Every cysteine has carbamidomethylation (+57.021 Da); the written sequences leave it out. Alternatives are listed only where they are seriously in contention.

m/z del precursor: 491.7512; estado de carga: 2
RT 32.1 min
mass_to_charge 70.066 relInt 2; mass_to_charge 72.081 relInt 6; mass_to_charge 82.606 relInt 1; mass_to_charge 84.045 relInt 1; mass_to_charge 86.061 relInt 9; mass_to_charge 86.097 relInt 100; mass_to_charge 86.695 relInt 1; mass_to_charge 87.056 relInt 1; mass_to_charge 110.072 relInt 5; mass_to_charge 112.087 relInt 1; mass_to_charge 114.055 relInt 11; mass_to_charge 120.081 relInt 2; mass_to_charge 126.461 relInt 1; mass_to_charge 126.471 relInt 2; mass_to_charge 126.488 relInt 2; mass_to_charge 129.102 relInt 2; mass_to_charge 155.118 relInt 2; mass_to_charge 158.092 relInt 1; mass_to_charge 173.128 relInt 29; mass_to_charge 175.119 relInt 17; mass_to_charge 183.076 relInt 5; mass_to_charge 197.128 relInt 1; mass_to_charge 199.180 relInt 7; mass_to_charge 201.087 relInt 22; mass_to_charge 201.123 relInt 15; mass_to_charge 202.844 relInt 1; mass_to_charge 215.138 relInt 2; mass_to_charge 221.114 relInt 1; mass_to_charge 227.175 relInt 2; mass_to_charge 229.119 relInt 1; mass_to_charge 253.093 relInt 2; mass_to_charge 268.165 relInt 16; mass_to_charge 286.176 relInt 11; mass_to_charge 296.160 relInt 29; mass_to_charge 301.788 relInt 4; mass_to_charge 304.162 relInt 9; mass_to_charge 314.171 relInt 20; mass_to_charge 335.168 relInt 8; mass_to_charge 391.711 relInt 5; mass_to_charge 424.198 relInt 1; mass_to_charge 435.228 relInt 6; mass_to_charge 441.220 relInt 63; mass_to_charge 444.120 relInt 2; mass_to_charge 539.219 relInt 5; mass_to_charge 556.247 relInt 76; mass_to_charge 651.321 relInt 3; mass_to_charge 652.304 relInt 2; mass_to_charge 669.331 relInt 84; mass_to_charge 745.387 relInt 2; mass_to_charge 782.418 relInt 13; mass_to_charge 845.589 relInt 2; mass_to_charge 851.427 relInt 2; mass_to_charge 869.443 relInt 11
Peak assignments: imm. E-H2O (84.05), a1 (86.06), imm. L/I (86.10), imm. H (110.07), imm. R-NH3 (112.09), b1 (114.06), y1-NH3 (158.09), internal SL-CO (173.13), y1 (175.12), b2-H2O (183.08), internal LI-CO (199.18), b2 (201.09), internal SL (201.12), internal LI (227.18), internal ID (229.12), internal DH (253.09), a3 (286.18), b3-H2O (296.16), y2 (304.16), b3 (314.17), y5++ (335.17), y6++ (391.71), y3-NH3 (424.20), y7++ (435.23), y3 (441.22), y4-NH3 (539.22), y4 (556.25), y5-H2O (651.32), y5-NH3 (652.30), y5 (669.33), y6 (782.42), y7 (869.44)
Assignment: [+42.0106]-ASLIDHER (very high, 99%)
Modified residues: acetylation on the N-terminus | Organism: Sordaria macrospora | Observed mass: 981.488 Da

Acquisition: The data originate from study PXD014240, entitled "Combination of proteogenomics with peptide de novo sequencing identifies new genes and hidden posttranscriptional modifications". Organism(s): Sordaria macrospora. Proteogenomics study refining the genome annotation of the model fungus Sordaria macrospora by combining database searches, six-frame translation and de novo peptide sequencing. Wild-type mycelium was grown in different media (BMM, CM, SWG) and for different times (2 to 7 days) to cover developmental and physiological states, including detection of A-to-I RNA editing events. The sample was digested using trypsin.